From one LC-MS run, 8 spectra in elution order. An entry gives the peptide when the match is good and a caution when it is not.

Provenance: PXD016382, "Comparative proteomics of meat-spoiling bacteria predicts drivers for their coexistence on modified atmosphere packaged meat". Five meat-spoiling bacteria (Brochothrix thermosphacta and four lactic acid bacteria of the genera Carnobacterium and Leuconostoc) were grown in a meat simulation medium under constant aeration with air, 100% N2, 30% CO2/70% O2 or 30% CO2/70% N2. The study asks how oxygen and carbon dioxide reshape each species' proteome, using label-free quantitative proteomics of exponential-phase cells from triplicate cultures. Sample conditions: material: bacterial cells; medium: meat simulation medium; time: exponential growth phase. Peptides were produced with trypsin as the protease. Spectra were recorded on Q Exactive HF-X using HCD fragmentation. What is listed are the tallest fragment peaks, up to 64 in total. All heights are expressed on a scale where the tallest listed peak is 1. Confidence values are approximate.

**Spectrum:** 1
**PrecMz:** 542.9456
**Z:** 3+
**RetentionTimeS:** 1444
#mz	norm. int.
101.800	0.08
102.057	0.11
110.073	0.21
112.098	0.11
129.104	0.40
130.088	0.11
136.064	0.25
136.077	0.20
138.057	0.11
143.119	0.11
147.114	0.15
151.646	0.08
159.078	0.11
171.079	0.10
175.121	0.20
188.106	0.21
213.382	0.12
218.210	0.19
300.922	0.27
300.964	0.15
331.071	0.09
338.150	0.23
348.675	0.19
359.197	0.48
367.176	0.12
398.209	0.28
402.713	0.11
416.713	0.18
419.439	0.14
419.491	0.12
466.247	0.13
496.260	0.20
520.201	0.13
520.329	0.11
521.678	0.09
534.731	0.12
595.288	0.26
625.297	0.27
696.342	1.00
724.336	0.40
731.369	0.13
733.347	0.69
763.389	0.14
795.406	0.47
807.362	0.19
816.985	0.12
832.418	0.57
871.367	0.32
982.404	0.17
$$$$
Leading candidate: TGSKTEEVVAEHPDK (prob. 99%)
Monoisotopic mass: 1625.7897 Da; Precursor mass error: +15.5 ppm; Explained intensity: 56%
Assigned peaks: 147.114 (y1); 359.197 (y3); 496.260 (y4); 625.297 (y5); 696.342 (y6); 348.675 (y6²⁺); 795.406 (y7); 398.209 (y7²⁺); 763.389 (y14²⁺); 159.078 (b2); 733.347 (b7); 367.176 (b7²⁺); 832.418 (b8); 416.713 (b8²⁺); 466.247 (b9²⁺); 129.104 (y1-H2O); 130.088 (y1-NH3); 338.150 (internal-AEH); 102.057 (imm. E); 110.073 (imm. H)

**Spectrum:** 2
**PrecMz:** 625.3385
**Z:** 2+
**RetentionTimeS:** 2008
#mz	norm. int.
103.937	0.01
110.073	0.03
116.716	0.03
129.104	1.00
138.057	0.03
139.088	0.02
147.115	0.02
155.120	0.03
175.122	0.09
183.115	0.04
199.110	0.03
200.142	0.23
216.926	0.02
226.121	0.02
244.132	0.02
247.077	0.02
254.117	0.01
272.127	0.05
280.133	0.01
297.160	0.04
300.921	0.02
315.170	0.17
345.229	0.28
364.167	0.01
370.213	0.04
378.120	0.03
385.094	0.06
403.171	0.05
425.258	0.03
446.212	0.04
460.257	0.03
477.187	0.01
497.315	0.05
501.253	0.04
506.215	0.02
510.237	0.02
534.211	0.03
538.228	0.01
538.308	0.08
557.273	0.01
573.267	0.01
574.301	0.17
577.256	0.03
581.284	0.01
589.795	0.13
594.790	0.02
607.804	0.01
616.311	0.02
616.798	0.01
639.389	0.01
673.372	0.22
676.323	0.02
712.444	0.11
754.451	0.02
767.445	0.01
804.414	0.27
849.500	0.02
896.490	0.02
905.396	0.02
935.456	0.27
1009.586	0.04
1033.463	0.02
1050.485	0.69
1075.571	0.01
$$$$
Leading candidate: SSPEHPVLIDR (prob. 90%)
Monoisotopic mass: 1248.6463 Da; Precursor mass error: +13.0 ppm; Explained intensity: 10%
Assigned peaks: 175.122 (y1); 712.444 (y6); 849.500 (y7); 425.258 (y7²⁺); 1075.571 (y9); 538.308 (y9²⁺); 272.127 (b3); 538.228 (b5); 254.117 (b3-H2O); 244.132 (a3); 510.237 (a5); 110.073 (imm. H)
Probable co-eluting peptide: KLIEQAAPPGVK (2+, m/z 625.89): 147.115 (y1); 497.315 (y5); 639.389 (y7); 754.451 (b7); 767.445 (y8); 896.490 (y9)

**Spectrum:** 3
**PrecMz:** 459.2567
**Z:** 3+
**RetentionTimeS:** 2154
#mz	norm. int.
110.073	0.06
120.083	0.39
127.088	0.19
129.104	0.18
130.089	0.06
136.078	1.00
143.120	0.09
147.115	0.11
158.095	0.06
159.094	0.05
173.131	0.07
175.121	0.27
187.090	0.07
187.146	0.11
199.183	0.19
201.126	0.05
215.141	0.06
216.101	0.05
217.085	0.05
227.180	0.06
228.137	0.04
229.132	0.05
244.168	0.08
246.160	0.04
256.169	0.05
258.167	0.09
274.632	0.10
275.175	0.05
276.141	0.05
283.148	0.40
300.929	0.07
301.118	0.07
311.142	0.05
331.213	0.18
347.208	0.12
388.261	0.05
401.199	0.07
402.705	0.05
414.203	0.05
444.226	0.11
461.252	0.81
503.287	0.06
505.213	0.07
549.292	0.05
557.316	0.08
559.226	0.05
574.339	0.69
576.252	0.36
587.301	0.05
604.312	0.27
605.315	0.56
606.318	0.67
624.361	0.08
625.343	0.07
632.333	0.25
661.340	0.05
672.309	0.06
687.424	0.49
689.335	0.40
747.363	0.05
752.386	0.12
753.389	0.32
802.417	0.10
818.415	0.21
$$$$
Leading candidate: M[+15.9949]KNDAILINTAR (prob. 98%)
Monoisotopic mass: 1374.7289 Da; Precursor mass error: +14.0 ppm; Explained intensity: 37%
Assigned peaks: 175.121 (y1); 246.160 (y2); 347.208 (y3); 461.252 (y4); 574.339 (y5); 687.424 (y6); 276.141 (b2); 505.213 (b4); 576.252 (b5); 689.335 (b6); 802.417 (b7); 158.095 (y1-NH3); 229.132 (y2-NH3); 444.226 (y4-NH3); 557.316 (y5-NH3); 559.226 (b5-NH3); 625.343 (b6-CH4SO); 672.309 (b6-NH3); 661.340 (a6); 301.118 (internal-NDA); 414.203 (internal-NDAI)
Probable co-eluting peptide: VWEDIQK (2+, m/z 459.25): 147.115 (y1); 275.175 (y2); 388.261 (y3); 503.287 (y4); 632.333 (y5); 818.415 (y6)

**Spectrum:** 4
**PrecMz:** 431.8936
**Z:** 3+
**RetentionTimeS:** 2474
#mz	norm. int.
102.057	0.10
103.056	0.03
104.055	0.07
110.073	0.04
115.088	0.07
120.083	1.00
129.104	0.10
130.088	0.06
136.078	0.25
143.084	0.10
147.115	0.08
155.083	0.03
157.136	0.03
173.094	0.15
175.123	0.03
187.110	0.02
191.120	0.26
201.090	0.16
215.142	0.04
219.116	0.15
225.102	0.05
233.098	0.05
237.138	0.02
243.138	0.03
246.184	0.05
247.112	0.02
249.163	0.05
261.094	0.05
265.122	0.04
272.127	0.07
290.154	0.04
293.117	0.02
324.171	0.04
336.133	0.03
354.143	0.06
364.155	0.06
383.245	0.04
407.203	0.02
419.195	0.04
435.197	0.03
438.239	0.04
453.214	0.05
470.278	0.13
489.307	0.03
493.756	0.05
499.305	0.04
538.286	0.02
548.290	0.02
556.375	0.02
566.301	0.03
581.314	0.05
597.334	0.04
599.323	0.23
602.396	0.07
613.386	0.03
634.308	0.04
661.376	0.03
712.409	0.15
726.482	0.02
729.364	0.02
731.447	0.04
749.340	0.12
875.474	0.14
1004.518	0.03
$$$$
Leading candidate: FAAEYLESHVK (prob. 99%)
Monoisotopic mass: 1292.6401 Da; Precursor mass error: +14.6 ppm; Explained intensity: 81%
Assigned peaks: 147.115 (y1); 246.184 (y2); 383.245 (y3); 470.278 (y4); 599.323 (y5); 712.409 (y6); 875.474 (y7); 438.239 (y7²⁺); 1004.518 (y8); 538.286 (y9²⁺); 219.116 (b2); 290.154 (b3); 419.195 (b4); 129.104 (y1-H2O); 130.088 (y1-NH3); 581.314 (y5-H2O); 493.756 (y8-H2O²⁺); 191.120 (a2); 115.088 (internal-AA-CO); 143.084 (internal-AA); 173.094 (internal-AE-CO); 201.090 (internal-AE); 215.142 (internal-LE-CO); 225.102 (internal-SH); 237.138 (internal-HV); 243.138 (internal-LE); 265.122 (internal-EY-CO); 272.127 (internal-AAE); 293.117 (internal-EY); 324.171 (internal-SHV); 336.133 (internal-ESH-H2O); 354.143 (internal-ESH); 364.155 (internal-AEY); 435.197 (internal-AAEY); 453.214 (internal-ESHV); 102.057 (imm. E); 110.073 (imm. H); 120.083 (imm. F); 136.078 (imm. Y)

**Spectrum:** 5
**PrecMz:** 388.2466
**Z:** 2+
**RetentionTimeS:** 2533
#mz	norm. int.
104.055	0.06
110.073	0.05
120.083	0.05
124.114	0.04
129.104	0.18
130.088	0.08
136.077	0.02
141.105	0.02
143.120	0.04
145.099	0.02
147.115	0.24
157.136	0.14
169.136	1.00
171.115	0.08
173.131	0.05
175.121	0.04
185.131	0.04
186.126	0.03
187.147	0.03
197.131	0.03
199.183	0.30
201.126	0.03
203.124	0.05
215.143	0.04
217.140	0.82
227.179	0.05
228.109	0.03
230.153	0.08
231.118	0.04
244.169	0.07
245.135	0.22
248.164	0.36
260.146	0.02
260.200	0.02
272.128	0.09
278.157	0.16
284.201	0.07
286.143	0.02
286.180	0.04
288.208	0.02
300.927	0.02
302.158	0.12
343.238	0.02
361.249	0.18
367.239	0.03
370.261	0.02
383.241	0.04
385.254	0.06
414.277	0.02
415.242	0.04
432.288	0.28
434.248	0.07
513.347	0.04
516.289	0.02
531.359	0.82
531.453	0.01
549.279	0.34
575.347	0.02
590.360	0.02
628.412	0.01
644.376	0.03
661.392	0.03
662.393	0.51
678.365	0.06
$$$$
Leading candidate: LMVALTK (prob. 99%)
Monoisotopic mass: 774.4673 Da; Precursor mass error: +14.6 ppm; Explained intensity: 62%
Assigned peaks: 147.115 (y1); 248.164 (y2); 361.249 (y3); 432.288 (y4); 531.359 (y5); 662.393 (y6); 245.135 (b2); 415.242 (b4); 129.104 (y1-H2O); 130.088 (y1-NH3); 230.153 (y2-H2O); 343.238 (y3-H2O); 414.277 (y4-H2O); 513.347 (y5-H2O); 217.140 (a2); 143.120 (internal-VA-CO); 157.136 (internal-AL-CO); 171.115 (internal-VA); 185.131 (internal-AL); 187.147 (internal-LT-CO); 197.131 (internal-LT-H2O); 203.124 (internal-MV-CO); 215.143 (internal-LT); 231.118 (internal-MV); 284.201 (internal-VAL); 286.180 (internal-ALT); 302.158 (internal-MVA); 104.055 (imm. M)

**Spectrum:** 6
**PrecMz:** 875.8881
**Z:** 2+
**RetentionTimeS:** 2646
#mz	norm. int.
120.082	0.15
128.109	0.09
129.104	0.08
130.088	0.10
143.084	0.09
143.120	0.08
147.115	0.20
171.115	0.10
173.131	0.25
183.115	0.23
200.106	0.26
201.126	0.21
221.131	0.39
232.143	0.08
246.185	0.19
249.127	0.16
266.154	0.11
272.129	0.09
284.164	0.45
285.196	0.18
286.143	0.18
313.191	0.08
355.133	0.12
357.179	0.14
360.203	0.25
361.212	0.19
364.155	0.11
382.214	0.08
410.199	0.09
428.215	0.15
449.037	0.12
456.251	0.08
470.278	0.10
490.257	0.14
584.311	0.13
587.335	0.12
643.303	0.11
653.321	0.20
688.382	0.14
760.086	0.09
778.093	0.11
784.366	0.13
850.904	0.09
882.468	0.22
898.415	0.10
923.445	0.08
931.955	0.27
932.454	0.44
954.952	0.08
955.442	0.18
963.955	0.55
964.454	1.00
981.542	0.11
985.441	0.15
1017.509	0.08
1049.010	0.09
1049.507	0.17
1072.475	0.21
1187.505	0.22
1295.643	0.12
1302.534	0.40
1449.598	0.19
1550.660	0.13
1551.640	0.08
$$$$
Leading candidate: VTTFDDSSNMYEDVK (prob. 99%)
Monoisotopic mass: 1749.7403 Da; Precursor mass error: +12.2 ppm; Explained intensity: 36%
Assigned peaks: 147.115 (y1); 246.185 (y2); 361.212 (y3); 490.257 (y4); 653.321 (y5); 784.366 (y6); 898.415 (y7); 985.441 (y8); 1072.475 (y9); 1187.505 (y10); 1302.534 (y11); 1449.598 (y12); 1550.660 (y13); 201.126 (b2); 129.104 (y1-H2O); 130.088 (y1-NH3); 183.115 (b2-H2O); 284.164 (b3-H2O); 173.131 (a2); 364.155 (internal-TFD); 120.082 (imm. F)

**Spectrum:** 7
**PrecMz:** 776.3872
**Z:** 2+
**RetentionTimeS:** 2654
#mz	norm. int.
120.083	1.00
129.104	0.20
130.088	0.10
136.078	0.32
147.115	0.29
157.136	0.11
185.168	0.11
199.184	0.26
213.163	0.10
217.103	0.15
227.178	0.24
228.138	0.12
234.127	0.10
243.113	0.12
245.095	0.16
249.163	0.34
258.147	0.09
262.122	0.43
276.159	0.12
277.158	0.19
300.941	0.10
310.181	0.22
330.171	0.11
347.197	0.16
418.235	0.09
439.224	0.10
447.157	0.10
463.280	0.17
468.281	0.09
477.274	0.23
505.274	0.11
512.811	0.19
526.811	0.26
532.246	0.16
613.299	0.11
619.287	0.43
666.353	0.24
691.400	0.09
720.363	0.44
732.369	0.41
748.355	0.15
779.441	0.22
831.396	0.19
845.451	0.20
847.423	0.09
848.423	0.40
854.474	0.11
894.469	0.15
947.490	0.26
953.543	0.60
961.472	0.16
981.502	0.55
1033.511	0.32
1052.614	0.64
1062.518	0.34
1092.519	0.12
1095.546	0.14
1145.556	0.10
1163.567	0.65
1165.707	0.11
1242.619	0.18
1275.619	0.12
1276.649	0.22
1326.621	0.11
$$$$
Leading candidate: AITAAEM[+15.9949]QEIMEAK (prob. 55%)
Assigned peaks: 147.115 (y1); 347.197 (y3); 720.363 (y6); 848.423 (y7); 130.088 (y1-NH3); 330.171 (y3-NH3); 831.396 (y7-NH3); 157.136 (a2)

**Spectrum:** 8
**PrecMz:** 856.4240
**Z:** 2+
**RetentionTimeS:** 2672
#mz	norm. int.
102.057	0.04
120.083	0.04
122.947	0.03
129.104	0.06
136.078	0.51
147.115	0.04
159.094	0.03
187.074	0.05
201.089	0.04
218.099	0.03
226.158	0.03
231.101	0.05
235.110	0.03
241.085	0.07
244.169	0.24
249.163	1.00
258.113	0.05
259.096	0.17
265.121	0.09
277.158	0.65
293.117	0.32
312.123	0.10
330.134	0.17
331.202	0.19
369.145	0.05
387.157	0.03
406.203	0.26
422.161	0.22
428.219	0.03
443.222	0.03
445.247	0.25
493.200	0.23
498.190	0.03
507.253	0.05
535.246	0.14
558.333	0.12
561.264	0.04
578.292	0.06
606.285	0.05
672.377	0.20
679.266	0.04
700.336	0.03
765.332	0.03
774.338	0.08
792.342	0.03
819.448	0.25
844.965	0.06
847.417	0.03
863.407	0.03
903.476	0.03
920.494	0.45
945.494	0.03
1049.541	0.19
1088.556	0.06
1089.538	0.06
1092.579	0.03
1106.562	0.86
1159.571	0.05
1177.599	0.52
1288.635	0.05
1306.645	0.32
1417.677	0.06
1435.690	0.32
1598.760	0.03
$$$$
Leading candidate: IYEEAGETFNINSPK (prob. 99%)
Monoisotopic mass: 1710.8101 Da; Precursor mass error: +13.6 ppm; Explained intensity: 94%
Assigned peaks: 147.115 (y1); 244.169 (y2); 331.202 (y3); 445.247 (y4); 558.333 (y5); 672.377 (y6); 819.448 (y7); 920.494 (y8); 1049.541 (y9); 1106.562 (y10); 1177.599 (y11); 1306.645 (y12); 1435.690 (y13); 1598.760 (y14); 277.158 (b2); 406.203 (b3); 535.246 (b4); 606.285 (b5); 129.104 (y1-H2O); 226.158 (y2-H2O); 428.219 (y4-NH3); 903.476 (y8-NH3); 1088.556 (y10-H2O); 1089.538 (y10-NH3); 1288.635 (y12-H2O); 1417.677 (y13-H2O); 774.338 (b7-H2O); 249.163 (a2); 507.253 (a4); 578.292 (a5); 847.417 (p-H2O²⁺); 187.074 (internal-GE); 201.089 (internal-EA); 231.101 (internal-ET); 241.085 (internal-EE-H2O); 258.113 (internal-EAG); 259.096 (internal-EE); 265.121 (internal-YE-CO); 293.117 (internal-YE); 312.123 (internal-EEA-H2O); 330.134 (internal-EEA); 387.157 (internal-EEAG); 422.161 (internal-YEE); 493.200 (internal-YEEA); 102.057 (imm. E); 120.083 (imm. F); 136.078 (imm. Y)